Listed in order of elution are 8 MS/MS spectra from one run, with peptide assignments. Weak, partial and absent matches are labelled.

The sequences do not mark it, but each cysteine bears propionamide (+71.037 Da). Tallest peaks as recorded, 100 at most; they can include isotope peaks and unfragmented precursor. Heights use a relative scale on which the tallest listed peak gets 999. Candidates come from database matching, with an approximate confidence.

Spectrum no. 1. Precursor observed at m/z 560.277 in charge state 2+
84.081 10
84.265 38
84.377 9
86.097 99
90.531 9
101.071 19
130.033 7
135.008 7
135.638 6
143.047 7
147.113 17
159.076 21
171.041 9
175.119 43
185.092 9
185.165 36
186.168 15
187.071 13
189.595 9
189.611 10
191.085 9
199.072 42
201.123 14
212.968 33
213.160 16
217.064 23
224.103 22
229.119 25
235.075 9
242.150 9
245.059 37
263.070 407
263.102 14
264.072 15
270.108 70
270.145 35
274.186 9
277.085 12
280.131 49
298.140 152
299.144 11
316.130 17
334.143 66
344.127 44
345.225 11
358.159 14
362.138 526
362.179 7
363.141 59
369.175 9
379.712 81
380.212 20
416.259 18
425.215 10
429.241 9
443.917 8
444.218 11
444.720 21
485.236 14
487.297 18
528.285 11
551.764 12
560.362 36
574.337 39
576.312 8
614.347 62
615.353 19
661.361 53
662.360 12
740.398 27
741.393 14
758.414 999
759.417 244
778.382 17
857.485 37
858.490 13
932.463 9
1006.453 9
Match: M[Oxidation]DVPSSAAAVR
Confidence: 99%
Mods: oxidation on M1 | Share of listed intensity explained: 77% | Bonds covered: 9 of 10 | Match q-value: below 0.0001
Ions assigned: y1 +R 175.12; y2 +V 274.19; y3 +A 345.23; y4 +A 416.26; y5 +A 487.30; y6 +S 574.34; y7 +S 661.36; y8 +P 758.41; y8²⁺ 379.71; y9 +V 857.49; y9²⁺ 429.24; b2 +M[Oxidation]D 263.07; b3 +V 362.14; y8-H2O 740.40; b2-CH4SO 199.07; b2-H2O 245.06; b3-CH4SO 298.14; b3-H2O 344.13; a2 235.08; a3 334.14; p-NH3²⁺ 551.76; internal-SA 159.08; internal-PS 185.09; internal-AAV 242.15; internal-PSSAAA 485.24; b2 iso1 264.07; b3-CH4SO iso1 299.14; b3 iso1 363.14; y8²⁺ iso1 380.21; y7 iso1 662.36; y8 iso1 759.42; y9 iso1 858.49

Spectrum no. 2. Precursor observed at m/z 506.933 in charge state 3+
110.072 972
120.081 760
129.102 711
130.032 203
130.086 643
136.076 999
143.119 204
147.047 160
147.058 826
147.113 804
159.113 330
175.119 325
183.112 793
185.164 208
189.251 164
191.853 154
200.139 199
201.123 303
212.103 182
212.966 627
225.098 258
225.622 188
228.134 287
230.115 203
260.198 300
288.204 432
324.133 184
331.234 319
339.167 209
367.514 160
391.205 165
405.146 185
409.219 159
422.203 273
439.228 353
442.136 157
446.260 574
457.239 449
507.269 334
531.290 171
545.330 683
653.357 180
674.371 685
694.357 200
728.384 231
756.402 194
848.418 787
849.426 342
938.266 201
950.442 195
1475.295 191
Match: QVQTLTCEVDALK
Confidence: 99%
Mods: only the fixed ones | Share of listed intensity explained: 41% | Bonds covered: 9 of 12 | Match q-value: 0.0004
Ions assigned: y1 +K 147.11; y2 +L 260.20; y3 +A 331.23; y4 +D 446.26; y5 +V 545.33; y6 +E 674.37; y7 +C 848.42; b2 +QV 228.13; b4 +QT 457.24; y1-H2O 129.10; y1-NH3 130.09; b3-NH3 339.17; b4-H2O 439.23; b6-H2O 653.36; a2 200.14; internal-TCE 405.15; y7 iso1 849.43

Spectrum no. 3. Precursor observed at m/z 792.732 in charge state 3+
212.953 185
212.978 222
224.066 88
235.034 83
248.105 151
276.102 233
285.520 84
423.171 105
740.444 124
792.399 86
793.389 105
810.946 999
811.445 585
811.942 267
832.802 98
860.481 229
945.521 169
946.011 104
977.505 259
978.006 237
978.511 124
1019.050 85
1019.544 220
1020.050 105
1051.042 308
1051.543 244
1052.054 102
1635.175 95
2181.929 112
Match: TCFSM[Oxidation]VPAVQQELDARPQLR
Confidence: 90%
Mods: oxidation on M5 | Share of listed intensity explained: 69% | Bonds covered: 4 of 19 | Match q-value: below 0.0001
Ions assigned: y14²⁺ 810.95; y15²⁺ +V 860.48; y17²⁺ +SM[Oxidation] 977.51; y18²⁺ +F 1051.04; b2 +TC 276.10; b3 +F 423.17; y17-CH4SO²⁺ 945.52; y18-CH4SO²⁺ 1019.05; a2 248.11; y14²⁺ iso1 811.45; y14²⁺ iso2 811.94; y17²⁺ iso1 978.01; y17²⁺ iso2 978.51; y18²⁺ iso1 1051.54

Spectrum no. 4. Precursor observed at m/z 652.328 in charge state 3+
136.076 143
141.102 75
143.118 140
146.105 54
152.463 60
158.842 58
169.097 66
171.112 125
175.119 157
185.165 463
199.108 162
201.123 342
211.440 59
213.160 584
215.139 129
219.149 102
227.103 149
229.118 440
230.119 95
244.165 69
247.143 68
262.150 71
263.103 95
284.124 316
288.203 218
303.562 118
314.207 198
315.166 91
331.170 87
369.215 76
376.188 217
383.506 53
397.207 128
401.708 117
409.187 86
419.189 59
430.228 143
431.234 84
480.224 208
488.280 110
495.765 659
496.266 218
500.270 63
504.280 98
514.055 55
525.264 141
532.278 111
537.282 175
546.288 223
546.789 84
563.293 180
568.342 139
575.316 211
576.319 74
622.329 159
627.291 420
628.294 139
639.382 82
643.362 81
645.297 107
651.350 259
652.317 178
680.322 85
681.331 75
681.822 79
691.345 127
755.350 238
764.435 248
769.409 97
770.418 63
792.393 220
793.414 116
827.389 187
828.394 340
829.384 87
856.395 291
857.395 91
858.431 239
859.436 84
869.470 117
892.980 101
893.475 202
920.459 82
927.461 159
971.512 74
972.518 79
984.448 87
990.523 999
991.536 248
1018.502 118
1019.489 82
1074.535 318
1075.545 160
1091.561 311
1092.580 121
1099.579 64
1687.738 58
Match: AKDFLPADIQTQFAM[Oxidation]SR
Confidence: 99%
Mods: oxidation on M15 | Share of listed intensity explained: 21% | Bonds covered: 11 of 16 | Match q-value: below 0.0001
Ions assigned: y1 +R 175.12; y2 +S 262.15; y3 +M[Oxidation] 409.19; y4 +A 480.22; y5 +F 627.29; y6 +Q 755.35; y7 +T 856.40; y8 +Q 984.45; b3 +AKD 315.17; b5 +FL 575.32; b8 +PAD 858.43; b9 +I 971.51; b10 +Q 1099.58; y5-CH4SO 563.29; y7-CH4SO 792.39; y8-CH4SO 920.46; y12-H2O²⁺ 681.82; b5 iso1 576.32; y5 iso1 628.29; y7 iso1 857.40; b8 iso1 859.44; b9 iso1 972.52
Apparently also in the isolation window: VLTPELYAELR/2 at m/z 652.37, with b2 213.16; y2 288.20; b3 314.21; y4 488.28; y7 893.48; y8 990.52

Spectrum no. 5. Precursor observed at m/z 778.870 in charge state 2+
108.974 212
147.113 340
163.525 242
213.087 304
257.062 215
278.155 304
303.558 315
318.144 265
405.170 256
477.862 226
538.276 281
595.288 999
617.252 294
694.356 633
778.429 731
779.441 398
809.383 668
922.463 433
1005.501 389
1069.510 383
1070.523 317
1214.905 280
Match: ETSGLM[Oxidation]LDVGPYMK
Confidence: 99%
Mods: oxidation on M6 | Share of listed intensity explained: 62% | Bonds covered: 8 of 13 | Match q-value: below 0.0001
Ions assigned: y1 +K 147.11; y2 +M 278.16; y4 +PY 538.28; y5 +G 595.29; y6 +V 694.36; y7 +D 809.38; y8 +L 922.46; y9 +M[Oxidation] 1069.51; y9-CH4SO 1005.50; b2-H2O 213.09; b6-H2O 617.25; internal-GPY 318.14

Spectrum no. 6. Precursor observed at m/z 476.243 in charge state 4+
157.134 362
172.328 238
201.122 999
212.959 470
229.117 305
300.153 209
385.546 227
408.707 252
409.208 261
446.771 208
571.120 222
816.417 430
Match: DLAIQLGM[Oxidation]LDPAEKDEK
Confidence: 60%
Ions assigned: y7 816.42; y7²⁺ 408.71; b2 +DL 229.12; b3 +A 300.15; a2 201.12; y7²⁺ iso1 409.21

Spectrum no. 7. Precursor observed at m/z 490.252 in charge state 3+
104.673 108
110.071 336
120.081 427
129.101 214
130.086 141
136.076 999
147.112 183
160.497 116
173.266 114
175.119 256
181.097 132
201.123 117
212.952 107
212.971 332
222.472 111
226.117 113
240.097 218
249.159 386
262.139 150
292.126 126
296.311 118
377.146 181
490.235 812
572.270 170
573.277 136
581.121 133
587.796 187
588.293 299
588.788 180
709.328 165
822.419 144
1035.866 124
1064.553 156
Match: LYQEIIHYFDK
Confidence: 99%
Mods: none | Share of listed intensity explained: 52% | Bonds covered: 5 of 10 | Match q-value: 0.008
Ions assigned: y1 +K 147.11; y2 +D 262.14; y4 +YF 572.27; y5 +H 709.33; y6 +I 822.42; y1-H2O 129.10; y1-NH3 130.09; y9-H2O²⁺ 587.80; y9-NH3²⁺ 588.29; a2 249.16; internal-YQ 292.13; immonium H 110.07; immonium F 120.08; immonium Y 136.08

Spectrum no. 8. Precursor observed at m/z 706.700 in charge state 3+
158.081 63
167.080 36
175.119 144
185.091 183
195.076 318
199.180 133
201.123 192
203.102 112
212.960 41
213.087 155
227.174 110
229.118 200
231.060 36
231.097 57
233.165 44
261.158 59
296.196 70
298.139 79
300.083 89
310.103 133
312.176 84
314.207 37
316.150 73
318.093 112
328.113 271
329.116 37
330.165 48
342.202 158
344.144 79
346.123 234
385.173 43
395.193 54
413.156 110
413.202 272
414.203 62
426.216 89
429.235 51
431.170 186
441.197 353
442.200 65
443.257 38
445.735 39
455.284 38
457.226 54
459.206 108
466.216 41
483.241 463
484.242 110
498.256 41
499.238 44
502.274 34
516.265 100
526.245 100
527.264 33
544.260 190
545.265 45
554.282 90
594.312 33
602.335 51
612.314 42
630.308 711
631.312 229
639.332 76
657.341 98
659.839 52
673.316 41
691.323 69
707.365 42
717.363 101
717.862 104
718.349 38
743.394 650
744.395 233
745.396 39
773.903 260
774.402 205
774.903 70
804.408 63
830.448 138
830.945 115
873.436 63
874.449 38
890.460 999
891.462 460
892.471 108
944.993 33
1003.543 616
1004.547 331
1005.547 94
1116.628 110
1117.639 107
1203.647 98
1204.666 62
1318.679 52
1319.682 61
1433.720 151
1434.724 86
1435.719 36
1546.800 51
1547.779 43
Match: ETDLLLDDSLLFLFGNHR
Confidence: 99%
Mods: none | Share of listed intensity explained: 79% | Bonds covered: 16 of 17 | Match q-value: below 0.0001
Ions assigned: y1 +R 175.12; y2 +H 312.18; y3 +N 426.22; y4 +G 483.24; y5 +F 630.31; y6 +L 743.39; y7 +F 890.46; y7²⁺ 445.74; y8 +L 1003.54; y8²⁺ 502.27; y9 +L 1116.63; y10 +S 1203.65; y10²⁺ 602.34; y11 +D 1318.68; y11²⁺ 659.84; y12 +D 1433.72; y12²⁺ 717.36; y13 +L 1546.80; y13²⁺ 773.90; y14²⁺ +L 830.45; b2 +ET 231.10; b3 +D 346.12; b4 +L 459.21; y4-NH3 466.22; y7-NH3 873.44; b2-H2O 213.09; b3-H2O 328.11; b4-H2O 441.20; b5-H2O 554.28; a2 203.10; internal-LL-CO 199.18; internal-SL 201.12; internal-LL 227.17; internal-DL 229.12; internal-DD 231.06; internal-LF-CO 233.17; internal-LF 261.16; internal-SLL-H2O 296.20; internal-DSL-H2O 298.14; internal-DDS-H2O 300.08; internal-SLL 314.21; internal-DSL 316.15; internal-DDS 318.09; internal-TDL 330.17; internal-DLL 342.20; internal-LDD 344.14; internal-DSLL 429.24; internal-DLLL 455.28; internal-LLDD 457.23; b3-H2O iso1 329.12; b4-H2O iso1 442.20; y4 iso1 484.24; y5 iso1 631.31; y12²⁺ iso1 717.86; y6 iso1 744.40; y6 iso2 745.40; y13²⁺ iso1 774.40; y13²⁺ iso2 774.90; y14²⁺ iso1 830.95; y7 iso1 891.46; y7 iso2 892.47; y8 iso1 1004.55; y8 iso2 1005.55; y9 iso1 1117.64; y11 iso1 1319.68; y12 iso1 1434.72; y12 iso2 1435.72

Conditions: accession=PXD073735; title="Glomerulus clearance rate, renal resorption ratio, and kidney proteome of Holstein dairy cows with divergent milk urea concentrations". Biological source: Bos taurus. Digestion of the proteins employed trypsin. Which instrument? Q Exactive HF.